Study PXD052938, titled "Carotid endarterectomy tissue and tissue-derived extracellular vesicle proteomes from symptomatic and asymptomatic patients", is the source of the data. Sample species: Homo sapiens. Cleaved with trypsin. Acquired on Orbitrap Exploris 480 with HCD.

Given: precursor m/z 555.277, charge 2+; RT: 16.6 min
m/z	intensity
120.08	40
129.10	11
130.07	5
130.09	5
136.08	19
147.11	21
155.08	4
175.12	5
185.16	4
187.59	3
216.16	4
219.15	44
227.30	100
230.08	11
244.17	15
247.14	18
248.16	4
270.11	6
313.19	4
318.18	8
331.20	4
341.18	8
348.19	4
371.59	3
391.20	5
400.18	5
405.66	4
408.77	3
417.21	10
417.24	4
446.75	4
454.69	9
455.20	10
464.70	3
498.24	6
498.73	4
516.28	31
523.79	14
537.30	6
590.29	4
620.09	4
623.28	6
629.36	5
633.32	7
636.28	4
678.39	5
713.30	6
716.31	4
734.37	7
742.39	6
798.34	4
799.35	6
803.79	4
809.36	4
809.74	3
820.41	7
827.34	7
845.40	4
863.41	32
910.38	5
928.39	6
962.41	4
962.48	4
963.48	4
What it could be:
1. FVETTDVNGK (prob. 99%)
PTMs: none | Share of listed intensity explained: 34% | Cleavages seen: 7 of 9 | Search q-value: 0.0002 | Protein's organism: Homo sapiens | Measured neutral mass: 1108.539 Da | Specificity: one end was not made by the enzyme | Order not shown by the fragments: T5-D6, N8-G9
What each peak is:
y1	147.11
y3	318.18
y4	417.24
y6	633.32
y7	734.37
y8	863.41
y9	962.48
b2	247.14
y1-H2O	129.10
y1-NH3	130.09
y8-H2O	845.40
a2	219.15
a3	348.19
immonium F	120.08
y9 iso1	963.48